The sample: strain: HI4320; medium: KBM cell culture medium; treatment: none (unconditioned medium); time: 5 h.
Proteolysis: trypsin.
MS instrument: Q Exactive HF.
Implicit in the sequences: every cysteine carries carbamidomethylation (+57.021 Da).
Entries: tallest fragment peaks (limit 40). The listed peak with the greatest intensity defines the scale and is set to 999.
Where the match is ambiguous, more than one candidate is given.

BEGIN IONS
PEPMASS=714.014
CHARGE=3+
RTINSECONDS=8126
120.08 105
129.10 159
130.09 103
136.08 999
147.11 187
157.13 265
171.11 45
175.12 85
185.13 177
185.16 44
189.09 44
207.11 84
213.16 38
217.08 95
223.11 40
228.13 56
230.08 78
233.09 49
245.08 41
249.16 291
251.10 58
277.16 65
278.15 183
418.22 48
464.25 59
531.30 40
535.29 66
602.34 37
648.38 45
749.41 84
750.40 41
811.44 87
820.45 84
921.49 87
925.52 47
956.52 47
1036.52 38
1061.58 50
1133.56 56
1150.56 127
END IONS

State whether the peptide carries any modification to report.
No.

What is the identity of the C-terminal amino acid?
That is lysine (K).

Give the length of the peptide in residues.
Number of residues: 19.

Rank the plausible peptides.
IAYSEEDEAAHLYLASVMK - 0.99

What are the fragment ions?
* 129.10 = y1-H2O
* 130.09 = y1-NH3
* 136.08 = imm(Y)
* 147.11 = y1
* 157.13 = a2
* 185.13 = b2
* 189.09 = internal SE-CO
* 217.08 = internal SE
* 223.11 = internal YS-CO
* 233.09 = internal YS-H2O
* 245.08 = internal ED
* 249.16 = internal LY-CO
* 251.10 = internal YS
* 277.16 = internal LY
* 278.15 = y2
* 464.25 = y4
* 531.30 = y9(2+)
* 535.29 = y5
* 648.38 = y6
* 811.44 = y7
* 1061.58 = y9

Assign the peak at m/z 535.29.
The peak at m/z 535.29 comes from y5, that is, the last 5 residues (ASVMK), charge 1+.

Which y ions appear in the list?
y1, y2, y4, y5, y6, y7 and y9.

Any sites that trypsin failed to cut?
Missed sites: 0.

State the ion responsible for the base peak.
m/z 136.08 is imm(Y): the immonium ion of tyrosine.